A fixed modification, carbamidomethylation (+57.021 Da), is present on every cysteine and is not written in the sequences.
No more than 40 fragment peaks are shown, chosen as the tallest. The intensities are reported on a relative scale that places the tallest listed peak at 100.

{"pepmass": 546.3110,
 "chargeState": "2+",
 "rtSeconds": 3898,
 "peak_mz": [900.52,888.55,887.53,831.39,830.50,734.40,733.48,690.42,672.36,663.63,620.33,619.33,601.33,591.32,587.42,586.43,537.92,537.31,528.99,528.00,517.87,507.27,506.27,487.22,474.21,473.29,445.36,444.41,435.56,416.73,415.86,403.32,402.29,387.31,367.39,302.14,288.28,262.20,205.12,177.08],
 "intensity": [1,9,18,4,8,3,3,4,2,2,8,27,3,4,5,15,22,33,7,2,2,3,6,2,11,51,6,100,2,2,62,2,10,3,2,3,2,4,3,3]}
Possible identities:
* GFGPFIANLR | 99%
Modifications: none
Formula: C52H78N14O12
Error: +13.8 ppm
Observed mass: 1090.607 Da
Residues whose order the peaks leave open: L9-R10
Fragment annotation: y2 +LR = 288.28; y3 +N = 402.29; y4 +A = 473.29; y5 +I = 586.43; y6 +F = 733.48; y7 +P = 830.50; y7++ = 415.86; y8 +G = 887.53; y8++ = 444.41; y9++ +F = 517.87; b2 +GF = 205.12; b3 +G = 262.20; b5 +PF = 506.27; b6 +I = 619.33; b7 +A = 690.42; b6-H2O = 601.33; b7-H2O = 672.36; b9-NH3 = 900.52; a2 = 177.08; a6 = 591.32; precursor-H2O++ = 537.31; y3 isotope = 403.32; y4 isotope = 474.21; y5 isotope = 587.42; b6 isotope = 620.33; y7 isotope = 831.39; y8 isotope = 888.55

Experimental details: Conditions of this sample: organism: Azotobacter chroococcum; strain: NCIMB 8003; material: cells. Digestion was done with trypsin. Precursors were fragmented using CID; instrument: Orbitrap Fusion. Low-resolution MS/MS; allow 0.5 m/z on fragment masses.